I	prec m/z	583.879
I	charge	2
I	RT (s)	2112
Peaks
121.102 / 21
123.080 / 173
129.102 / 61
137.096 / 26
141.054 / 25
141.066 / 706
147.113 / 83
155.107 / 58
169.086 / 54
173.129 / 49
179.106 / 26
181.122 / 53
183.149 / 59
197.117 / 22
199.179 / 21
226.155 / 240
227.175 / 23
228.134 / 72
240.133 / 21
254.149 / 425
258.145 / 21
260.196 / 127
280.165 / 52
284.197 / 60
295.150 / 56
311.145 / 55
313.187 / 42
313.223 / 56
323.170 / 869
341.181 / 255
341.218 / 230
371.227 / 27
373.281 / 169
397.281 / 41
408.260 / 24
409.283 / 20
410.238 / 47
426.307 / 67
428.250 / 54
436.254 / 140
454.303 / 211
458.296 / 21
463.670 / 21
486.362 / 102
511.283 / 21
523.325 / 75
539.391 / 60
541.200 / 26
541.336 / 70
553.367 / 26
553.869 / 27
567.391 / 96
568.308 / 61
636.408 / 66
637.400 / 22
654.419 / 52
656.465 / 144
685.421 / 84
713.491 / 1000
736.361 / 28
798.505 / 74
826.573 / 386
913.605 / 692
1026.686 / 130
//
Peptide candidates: {"(carb)-PLSIGGIIILK": 0.99}
Mods: carbamylation on the N-terminus; Molecular formula: C55H99N13O14; Calculated monoisotopic mass: 1165.7434 Da; Explained intensity: 76%; Backbone bonds with an ion: 10 of 10; From protein: 26S proteasome non-ATPase regulatory subunit 1 (PSMD1, Q99460); Position in protein: 905-915; Observed mass: 1165.743 Da; Stretches of unproven order: none
Identified fragments: y1-H2O at 129.102, b1 at 141.066, y1 at 147.113, int II-CO at 199.179, a2 at 226.155, int II at 227.175, int IGG at 228.134, int SIG-H2O at 240.133, b2 at 254.149, int SIG at 258.145, y2 at 260.196, int GII at 284.197, a3 at 313.187, b3-H2O at 323.170, b3 at 341.181, int IGGI at 341.218, int LSIG at 371.227, y3 at 373.281, int GIII at 397.281, b4-H2O at 436.254, y4 at 486.362, b5 at 511.283, b6 at 568.308, y6 at 656.465, y7 at 713.491, y8 at 826.573, y9 at 913.605, y10 at 1026.686

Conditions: Taxonomy: Homo sapiens. Sample conditions: run type: fraction series; strain: HEK293; material: cells; fraction: 08. For digestion, trypsin was used. Note that fragmentation was by HCD.